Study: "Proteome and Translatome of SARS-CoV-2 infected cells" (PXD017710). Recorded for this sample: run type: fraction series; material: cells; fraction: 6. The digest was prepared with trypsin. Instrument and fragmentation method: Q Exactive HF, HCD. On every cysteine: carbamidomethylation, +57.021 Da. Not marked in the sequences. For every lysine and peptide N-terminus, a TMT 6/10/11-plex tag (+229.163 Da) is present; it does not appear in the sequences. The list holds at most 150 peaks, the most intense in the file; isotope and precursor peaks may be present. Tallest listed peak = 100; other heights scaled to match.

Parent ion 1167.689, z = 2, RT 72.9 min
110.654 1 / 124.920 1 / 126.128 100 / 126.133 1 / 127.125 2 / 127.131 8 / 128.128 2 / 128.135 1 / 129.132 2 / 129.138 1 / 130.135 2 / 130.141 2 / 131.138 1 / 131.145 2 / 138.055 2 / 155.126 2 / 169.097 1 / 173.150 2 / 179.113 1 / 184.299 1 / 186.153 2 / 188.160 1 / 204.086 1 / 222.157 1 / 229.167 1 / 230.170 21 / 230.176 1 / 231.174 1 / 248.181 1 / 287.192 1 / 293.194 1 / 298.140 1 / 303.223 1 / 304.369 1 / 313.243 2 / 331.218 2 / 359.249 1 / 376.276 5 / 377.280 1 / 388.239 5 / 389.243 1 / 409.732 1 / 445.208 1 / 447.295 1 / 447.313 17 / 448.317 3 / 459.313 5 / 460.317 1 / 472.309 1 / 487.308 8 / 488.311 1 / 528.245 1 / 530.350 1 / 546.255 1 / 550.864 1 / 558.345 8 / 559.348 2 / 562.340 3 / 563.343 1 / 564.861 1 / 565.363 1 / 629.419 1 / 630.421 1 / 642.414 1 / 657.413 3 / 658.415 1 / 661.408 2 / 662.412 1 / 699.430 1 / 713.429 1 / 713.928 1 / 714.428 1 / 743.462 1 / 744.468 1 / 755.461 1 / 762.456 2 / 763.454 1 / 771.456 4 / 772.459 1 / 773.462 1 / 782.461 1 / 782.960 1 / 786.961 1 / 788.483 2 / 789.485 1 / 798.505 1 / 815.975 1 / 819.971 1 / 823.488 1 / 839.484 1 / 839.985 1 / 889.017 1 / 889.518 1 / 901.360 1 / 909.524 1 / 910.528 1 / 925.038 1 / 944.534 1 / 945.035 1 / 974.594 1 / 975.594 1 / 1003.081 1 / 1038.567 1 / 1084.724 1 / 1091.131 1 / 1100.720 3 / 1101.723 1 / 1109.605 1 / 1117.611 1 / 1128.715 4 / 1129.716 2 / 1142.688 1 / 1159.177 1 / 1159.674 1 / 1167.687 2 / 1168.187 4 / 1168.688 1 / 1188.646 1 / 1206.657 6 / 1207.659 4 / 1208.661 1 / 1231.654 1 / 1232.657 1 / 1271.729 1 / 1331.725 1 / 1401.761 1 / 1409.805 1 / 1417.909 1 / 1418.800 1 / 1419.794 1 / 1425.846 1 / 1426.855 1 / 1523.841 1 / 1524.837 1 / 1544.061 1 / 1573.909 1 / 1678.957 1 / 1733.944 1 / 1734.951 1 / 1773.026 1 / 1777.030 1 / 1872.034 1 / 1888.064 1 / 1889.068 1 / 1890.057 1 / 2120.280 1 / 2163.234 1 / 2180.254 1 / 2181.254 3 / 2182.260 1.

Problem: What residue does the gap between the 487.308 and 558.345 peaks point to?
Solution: Spacing 71.037 -> alanine (A), residue mass 71.037.

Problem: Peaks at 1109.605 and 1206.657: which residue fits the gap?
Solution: Here the gap is 97.052, a match for proline (P) with its residue mass of 97.053.

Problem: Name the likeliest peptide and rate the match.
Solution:
- TGVAVNKPAEFTVDAK 99%

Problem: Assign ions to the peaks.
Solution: reporter ion (126.128), reporter ion (126.133), reporter ion (127.125), reporter ion (127.131), reporter ion (128.128), reporter ion (128.135), reporter ion (129.132), reporter ion (129.138), reporter ion (130.135), reporter ion (130.141), reporter ion (131.138), reporter ion (131.145), internal-PA (169.097), intact tag (230.170), intact tag 13C (231.174), internal-PAE (298.140), a(1) (303.223), b(1) (331.218), y(1)-NH3 (359.249), y(1) (376.276), y(1) 13C (377.280), b(2) (388.239), b(2) 13C (389.243), internal-PAEF (445.208), y(2) (447.313), y(2) 13C (448.317), a(3) (459.313), a(3) 13C (460.317), internal-NK (472.309), b(3) (487.308), b(3) 13C (488.311), a(4) (530.350), internal-PAEFT (546.255), b(4) (558.345), b(4) 13C (559.348), y(3) (562.340), y(3) 13C (563.343), a(5) (629.419), a(5) 13C (630.421), internal-AVNK (642.414), b(5) (657.413), b(5) 13C (658.415), y(4) (661.408), y(4) 13C (662.412), b(10)++ (713.429), b(10)++ 13C (713.928), b(10)++ 13C2 (714.428), a(6) (743.462), a(6) 13C (744.468), y(5) (762.456), y(5) 13C (763.454), b(6) (771.456), b(6) 13C (772.459), b(6) 13C2 (773.462), y(10)++ (782.461), y(10)++ 13C (782.960), b(11)++ (786.961), y(11)++ (839.484), y(11)++ 13C (839.985), y(12)++ (889.017), y(12)++ 13C (889.518), y(6) (909.524), y(6) 13C (910.528), b(14)++ (944.534), b(14)++ 13C (945.035), y(7) (1038.567), a(7) (1100.720), a(7) 13C (1101.723), y(8) (1109.605), b(7) (1128.715), b(7) 13C (1129.716), precursor-NH3++ (1159.177), precursor-NH3++ 13C (1159.674), precursor++ (1167.687), precursor++ 13C (1168.187), precursor++ 13C2 (1168.688), y(9)-H2O (1188.646), y(9) (1206.657), y(9) 13C (1207.659), y(9) 13C2 (1208.661), b(10) (1425.846), b(10) 13C (1426.855), b(13) (1773.026), y(12) (1777.030), b(14) (1888.064), b(14) 13C (1889.068), b(14) 13C2 (1890.057)

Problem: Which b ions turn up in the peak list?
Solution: b1, b2, b3, b4, b5, b6, b7, b10, b11, b13 and b14.

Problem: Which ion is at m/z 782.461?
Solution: The m/z 782.461 peak is y(10)++, meaning the last 10 residues (KPAEFTVDAK), charge 2+.